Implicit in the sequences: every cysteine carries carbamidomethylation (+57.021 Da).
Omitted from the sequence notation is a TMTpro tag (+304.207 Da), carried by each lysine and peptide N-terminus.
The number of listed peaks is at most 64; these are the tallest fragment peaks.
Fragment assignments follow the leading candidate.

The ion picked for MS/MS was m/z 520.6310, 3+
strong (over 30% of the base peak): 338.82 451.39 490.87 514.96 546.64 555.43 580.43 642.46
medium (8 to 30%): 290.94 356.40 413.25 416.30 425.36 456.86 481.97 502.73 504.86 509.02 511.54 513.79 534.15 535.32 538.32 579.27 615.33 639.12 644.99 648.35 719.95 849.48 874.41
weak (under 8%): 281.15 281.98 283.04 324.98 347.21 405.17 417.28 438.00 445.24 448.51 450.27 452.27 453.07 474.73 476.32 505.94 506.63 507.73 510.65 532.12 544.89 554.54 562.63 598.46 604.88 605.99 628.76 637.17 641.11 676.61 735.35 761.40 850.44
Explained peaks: 290.94 = y2^2+ | 356.40 = y3^2+ | 413.25 = y4^2+ | 416.30 = b5-18^2+ | 425.36 = b5^2+ | 451.39 = y1 | 452.27 = y1 iso1 | 456.86 = y5^2+ | 481.97 = b6-18^2+ | 490.87 = b6^2+ | 514.96 = parent-18^3+ | 546.64 = b7-18^2+ | 555.43 = b7^2+ | 580.43 = y2 | 648.35 = b3 | 735.35 = b4 | 849.48 = b5 | 850.44 = b5 iso1
Ranked matches:
1. MVLSNMEK | high, 99%
Mods: only the fixed ones
Theoretical neutral mass: 1558.8708 Da
Error: +0.2 ppm
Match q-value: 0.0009
Protein: Inositol monophosphatase 1 (IMPA1, P29218)

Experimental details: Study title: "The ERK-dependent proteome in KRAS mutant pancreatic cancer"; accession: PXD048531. The sample was sourced from Homo sapiens. Sample conditions: material: cultured cells; health: pancreatic ductal adenocarcinoma (KRAS mutant); extract: total peptides (global proteome); multiplexed conditions: SCH772984 1 uM vs vehicle (DMSO), 1 h and 24 h; fraction: 16. Proteins were digested with trypsin. Measured on Orbitrap Fusion Lumos (CID). Fragments were measured at unit resolution, so match them within 0.5 m/z.